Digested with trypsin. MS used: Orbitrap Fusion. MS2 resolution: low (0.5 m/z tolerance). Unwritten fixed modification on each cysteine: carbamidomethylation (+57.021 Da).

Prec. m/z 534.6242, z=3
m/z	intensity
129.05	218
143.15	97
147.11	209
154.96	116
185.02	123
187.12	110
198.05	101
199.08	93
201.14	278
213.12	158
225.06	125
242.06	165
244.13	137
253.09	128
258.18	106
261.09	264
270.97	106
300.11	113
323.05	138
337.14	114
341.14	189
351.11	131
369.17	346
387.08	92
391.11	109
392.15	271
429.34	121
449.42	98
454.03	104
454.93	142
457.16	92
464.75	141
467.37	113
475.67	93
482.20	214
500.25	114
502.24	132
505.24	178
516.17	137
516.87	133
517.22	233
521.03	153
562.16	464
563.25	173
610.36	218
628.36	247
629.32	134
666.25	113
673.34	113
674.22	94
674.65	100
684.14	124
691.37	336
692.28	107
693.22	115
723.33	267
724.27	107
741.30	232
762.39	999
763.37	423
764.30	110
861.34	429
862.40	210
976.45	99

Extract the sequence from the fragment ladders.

The 3+ precursor at m/z 534.6242 corresponds to a neutral mass of 1600.851 Da.

Starting from water plus a proton (19.018), the y series reads from the C-terminus:
y1 147.11: +128.09 = K/Q
y2 261.09: +113.98 = N
y3 392.15: +131.06 = M
y4 505.24: +113.09 = L/I
y5 562.16: +56.92 = G
y6 691.37: +129.21 = E
y7 762.39: +71.02 = A
y8 861.34: +98.95 = V
From the end of the y ladder to the whole peptide (MH+): 740.52 = an unread stretch

b-ion ladder, read starting at the N-terminus, from a single proton (1.007):
b2 201.14: +200.13 = a mass that would fit A + E, or L/I + S, or T + V
b 387.08: +185.94 = a mass that would fit W, or A + D, or E + G, or S + V
b 500.25: +113.17 = L/I
b 628.36: +128.11 = K/Q
b 741.30: +112.94 = L/I

Partial sequence: [200.13 Da][185.94 Da]L(K/Q)LVAEGLMN(K/Q). Leu and Ile weigh the same, so both are written L.

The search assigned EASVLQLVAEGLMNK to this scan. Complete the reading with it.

- EA: calculated 200.080, observed 200.13
- SV: calculated 186.100, observed 185.94
Total: 1600.849 Da calculated, 1600.851 Da from the precursor.

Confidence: 0.99
Identified fragments:
* 129.05 = y1-H2O+
* 147.11 = y1+
* 201.14 = b2+
* 261.09 = y2+
* 369.17 = b4-H2O+
* 387.08 = b4+
* 392.15 = y3+
* 482.20 = b5-H2O+
* 500.25 = b5+
* 505.24 = y4+
* 521.03 = b10++
* 562.16 = y5+
* 563.25 = y5+ M+1
* 610.36 = b6-H2O+
* 628.36 = b6+
* 629.32 = b6+ M+1
* 673.34 = y6-H2O+
* 691.37 = y6+
* 692.28 = y6+ M+1
* 741.30 = b7+
* 762.39 = y7+
* 763.37 = y7+ M+1
* 861.34 = y8+
* 862.40 = y8+ M+1